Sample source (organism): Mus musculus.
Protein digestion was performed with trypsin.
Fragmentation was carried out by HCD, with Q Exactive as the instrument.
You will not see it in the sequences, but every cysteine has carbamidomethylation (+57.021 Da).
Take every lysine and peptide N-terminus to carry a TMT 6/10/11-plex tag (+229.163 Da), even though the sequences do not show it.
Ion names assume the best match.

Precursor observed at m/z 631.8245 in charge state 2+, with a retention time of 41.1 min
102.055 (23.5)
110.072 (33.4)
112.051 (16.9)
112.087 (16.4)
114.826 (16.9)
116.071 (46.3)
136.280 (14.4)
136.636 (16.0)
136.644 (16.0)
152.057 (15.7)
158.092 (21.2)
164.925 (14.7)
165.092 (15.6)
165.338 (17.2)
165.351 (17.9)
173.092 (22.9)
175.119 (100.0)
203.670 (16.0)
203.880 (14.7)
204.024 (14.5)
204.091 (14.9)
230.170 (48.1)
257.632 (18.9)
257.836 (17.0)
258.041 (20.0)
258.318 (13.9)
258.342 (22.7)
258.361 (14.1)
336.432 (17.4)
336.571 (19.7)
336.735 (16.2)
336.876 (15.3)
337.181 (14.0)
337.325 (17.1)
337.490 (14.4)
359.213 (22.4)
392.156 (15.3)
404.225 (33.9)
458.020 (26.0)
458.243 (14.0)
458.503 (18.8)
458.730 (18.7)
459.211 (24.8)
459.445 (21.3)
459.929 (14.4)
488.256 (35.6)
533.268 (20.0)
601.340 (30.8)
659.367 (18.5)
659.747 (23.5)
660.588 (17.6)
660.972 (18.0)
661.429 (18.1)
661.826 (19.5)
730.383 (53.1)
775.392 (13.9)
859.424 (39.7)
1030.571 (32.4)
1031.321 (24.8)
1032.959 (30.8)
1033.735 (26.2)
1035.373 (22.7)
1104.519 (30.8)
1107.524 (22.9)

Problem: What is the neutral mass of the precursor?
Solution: Multiplying (m/z − 1.00728) by 2 gives a neutral mass of 1261.634 Da.

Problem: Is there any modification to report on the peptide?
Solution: None to report.

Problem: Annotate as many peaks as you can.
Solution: 175.119 -> y1, 404.225 -> y3, 533.268 -> y4, 775.392 -> y6, 359.213 -> b1, 488.256 -> b2, 601.340 -> b3, 730.383 -> b4, 859.424 -> b5, 158.092 -> y1-NH3, 102.055 -> imm. E, 112.087 -> imm. R-NH3, 230.170 -> tag ion

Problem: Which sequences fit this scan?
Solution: EELEETQR [almost certain, 98%]

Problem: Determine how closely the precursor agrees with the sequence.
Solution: By calculation the m/z is 631.8249, which means an error of -0.7 ppm.

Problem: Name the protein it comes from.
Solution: Kinesin light chain 3 (Klc3, Q91W40), residues 121 to 128.

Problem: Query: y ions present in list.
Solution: y1, y3, y4 and y6.